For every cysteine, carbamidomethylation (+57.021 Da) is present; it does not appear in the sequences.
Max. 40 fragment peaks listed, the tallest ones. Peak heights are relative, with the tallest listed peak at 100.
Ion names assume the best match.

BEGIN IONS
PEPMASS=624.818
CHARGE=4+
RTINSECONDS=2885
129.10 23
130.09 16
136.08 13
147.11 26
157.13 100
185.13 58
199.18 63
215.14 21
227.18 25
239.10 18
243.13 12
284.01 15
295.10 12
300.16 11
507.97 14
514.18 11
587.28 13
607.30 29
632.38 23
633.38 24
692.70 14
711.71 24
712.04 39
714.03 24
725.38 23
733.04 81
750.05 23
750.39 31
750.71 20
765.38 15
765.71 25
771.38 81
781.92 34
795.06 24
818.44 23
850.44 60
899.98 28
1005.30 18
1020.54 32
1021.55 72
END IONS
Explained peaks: y(1)-H2O = 129.10, y(1)-NH3 = 130.09, y(1) = 147.11, a(2) = 157.13, b(2) = 185.13, int(EL-CO) = 215.14, int(EL) = 243.13, b(3) = 300.16, y(19)^3 = 714.03, y(13)^2 = 725.38, y(20)^3 = 733.04, y(21)^3 = 771.38, y(14)^2 = 781.92, y(22)^3 = 795.06, y(15)-CH4SO^2 = 818.44, y(15)^2 = 850.44, y(16)^2 = 899.98
Proposed sequence: LADGPDEVHLSAIATM[Oxidation]ELRDQAK (0.90)
Modifications: oxidation on M16
Elemental formula: C105H174N30O38S
Intensity explained: 53%
Backbone bonds with an ion: 9 of 22
Protein: Acyl-CoA dehydrogenase family member 11 (ACAD11, Q709F0)
Residues: 752-774
Organism: Homo sapiens
Stretches of unproven order: P5-E7, S11-A22

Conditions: The sample material stems from Homo sapiens. Digestion was done with trypsin. The experiment used HCD for fragmentation.